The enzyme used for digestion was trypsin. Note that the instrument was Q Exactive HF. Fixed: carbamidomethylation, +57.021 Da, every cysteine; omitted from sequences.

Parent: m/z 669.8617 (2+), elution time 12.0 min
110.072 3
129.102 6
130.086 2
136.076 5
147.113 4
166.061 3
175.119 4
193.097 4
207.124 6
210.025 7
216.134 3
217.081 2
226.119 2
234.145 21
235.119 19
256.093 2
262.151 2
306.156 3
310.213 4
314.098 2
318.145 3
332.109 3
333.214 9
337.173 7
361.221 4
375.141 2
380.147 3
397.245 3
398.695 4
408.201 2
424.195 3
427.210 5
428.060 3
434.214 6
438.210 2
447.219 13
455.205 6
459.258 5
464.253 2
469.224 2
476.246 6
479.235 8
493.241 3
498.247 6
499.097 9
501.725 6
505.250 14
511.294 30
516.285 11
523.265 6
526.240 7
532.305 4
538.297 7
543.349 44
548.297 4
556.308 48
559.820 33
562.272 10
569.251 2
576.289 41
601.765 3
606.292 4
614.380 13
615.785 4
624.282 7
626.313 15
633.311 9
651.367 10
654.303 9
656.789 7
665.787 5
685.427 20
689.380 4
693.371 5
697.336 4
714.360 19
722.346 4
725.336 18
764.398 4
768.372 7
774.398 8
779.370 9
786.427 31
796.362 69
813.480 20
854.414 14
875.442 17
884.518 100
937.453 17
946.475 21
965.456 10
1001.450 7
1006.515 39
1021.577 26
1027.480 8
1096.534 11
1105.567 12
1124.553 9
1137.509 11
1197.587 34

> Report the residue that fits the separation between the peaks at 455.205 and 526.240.
Gap 71.035: alanine (A), residue mass 71.037.

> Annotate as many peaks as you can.
110.072 (Imm-H), 129.102 (y1-H2O), 130.086 (y1-NH3), 136.076 (Imm-Y), 147.113 (y1), 193.097 (a2), 207.124 (internal-PH-CO), 216.134 (y2-H2O), 234.145 (y2), 235.119 (internal-PH), 306.156 (internal-PHA), 310.213 (internal-PLV), 318.145 (b3), 333.214 (y3), 397.245 (internal-PLVS), 398.695 (b8++), 408.201 (internal-HAQA), 427.210 (a4), 434.214 (internal-PHAQ), 438.210 (b9-H2O++), 447.219 (b9++), 455.205 (b4), 498.247 (a5), 505.250 (internal-PHAQA), 511.294 (y10++), 526.240 (b5), 543.349 (y5), 559.820 (y11++), 576.289 (internal-PHAQAA), 614.380 (y6), 654.303 (b6), 685.427 (y7), 725.336 (b7), 796.362 (b8), 813.480 (y8), 884.518 (y9), 1006.515 (b10), 1021.577 (y10), 1105.567 (b11)

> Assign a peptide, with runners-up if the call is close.
GYPHAQAAPLVSK
ID confidence: 0.99

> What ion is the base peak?
Identity of m/z 884.518: y9 - the last 9 residues (AQAAPLVSK), charge 1+.

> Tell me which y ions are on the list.
y1, y2, y3, y5, y6, y7, y8, y9, y10 and y11.

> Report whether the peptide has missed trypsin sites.
The peptide contains none.

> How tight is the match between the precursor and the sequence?
The computed m/z is 669.8619; the error is therefore -0.3 ppm.